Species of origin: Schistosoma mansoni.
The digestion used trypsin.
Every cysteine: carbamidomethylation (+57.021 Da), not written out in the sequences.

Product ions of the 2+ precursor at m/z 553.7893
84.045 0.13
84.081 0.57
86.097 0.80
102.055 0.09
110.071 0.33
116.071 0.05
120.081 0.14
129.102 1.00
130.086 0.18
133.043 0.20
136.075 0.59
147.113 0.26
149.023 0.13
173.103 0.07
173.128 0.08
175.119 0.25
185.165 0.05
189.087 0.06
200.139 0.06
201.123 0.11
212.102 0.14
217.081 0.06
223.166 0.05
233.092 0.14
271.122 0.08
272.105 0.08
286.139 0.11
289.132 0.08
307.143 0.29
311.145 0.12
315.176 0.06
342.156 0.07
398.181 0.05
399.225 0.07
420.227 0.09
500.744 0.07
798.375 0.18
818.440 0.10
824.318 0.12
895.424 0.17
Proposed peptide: CKN[+0.9840]GILLCK (prob. 90%)
Formula: C46H83N13O14S2
Calculated mass: 1105.5624 Da
Error: +1.5 ppm
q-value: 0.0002
Precursor neutral mass: 1105.564 Da
Ions assigned: 84.08 immonium K-NH3; 86.10 immonium L/I; 129.10 y1-H2O; 130.09 y1-NH3; 133.04 a1; 147.11 y1; 271.12 b2-H2O; 272.11 b2-NH3; 286.14 internal N[+0.9840]GI; 289.13 b2; 307.14 y2; 399.23 internal N[+0.9840]GIL; 420.23 y3; 818.44 y7